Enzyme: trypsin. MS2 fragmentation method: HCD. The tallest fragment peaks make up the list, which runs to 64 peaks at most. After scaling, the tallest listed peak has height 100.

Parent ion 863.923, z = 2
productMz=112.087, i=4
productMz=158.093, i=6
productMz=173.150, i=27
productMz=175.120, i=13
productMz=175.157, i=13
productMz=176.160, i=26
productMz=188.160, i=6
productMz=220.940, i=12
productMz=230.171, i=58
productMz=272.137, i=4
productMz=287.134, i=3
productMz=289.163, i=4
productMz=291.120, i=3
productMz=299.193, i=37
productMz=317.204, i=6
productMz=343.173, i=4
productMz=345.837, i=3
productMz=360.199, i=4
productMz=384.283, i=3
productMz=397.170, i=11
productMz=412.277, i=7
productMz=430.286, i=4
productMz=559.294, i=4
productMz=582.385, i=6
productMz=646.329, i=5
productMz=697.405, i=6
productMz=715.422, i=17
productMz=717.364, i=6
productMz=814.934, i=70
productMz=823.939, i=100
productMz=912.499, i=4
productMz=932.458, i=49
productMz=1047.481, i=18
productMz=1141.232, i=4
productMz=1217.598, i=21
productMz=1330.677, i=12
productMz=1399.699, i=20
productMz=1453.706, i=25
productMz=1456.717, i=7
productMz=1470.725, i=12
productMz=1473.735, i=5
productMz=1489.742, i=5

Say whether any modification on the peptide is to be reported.
Yes, the following: a TMT 6/10/11-plex tag on the N-terminus and phosphorylation on S1.

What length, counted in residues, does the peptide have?
It has 15 residues.

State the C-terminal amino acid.
Arginine, i.e. R.

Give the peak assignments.
mz,ion
175.12,y1 +R
289.16,y3 +GG
360.20,y4 +A
559.29,y6 +QA
646.33,y7 +S
717.36,y8 +A
932.46,y10 +TN
1047.48,y11 +D
1217.60,y13 +GL
1330.68,y14 +L
397.17,b1 +(tmt)-S(ph)
158.09,y1-NH3
272.14,y3-NH3
343.17,y4-NH3
412.28,b2-H3PO4
582.39,b4-H3PO4
697.41,b5-H3PO4
912.50,b7-H3PO4
814.93,precursor-H3PO4++
287.13,int. TNA
112.09,imm. R-NH3
230.17,whole tag

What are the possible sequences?
(tmt)-S(ph)LGLDTNASQAAGGR (confident)

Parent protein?
Raftlin-2 (Rftn2, Q8CHX7), residues 429 to 443.

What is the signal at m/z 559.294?
m/z 559.294 is labelled y6, which refers to the last 6 residues (QAAGGR), charge 1+.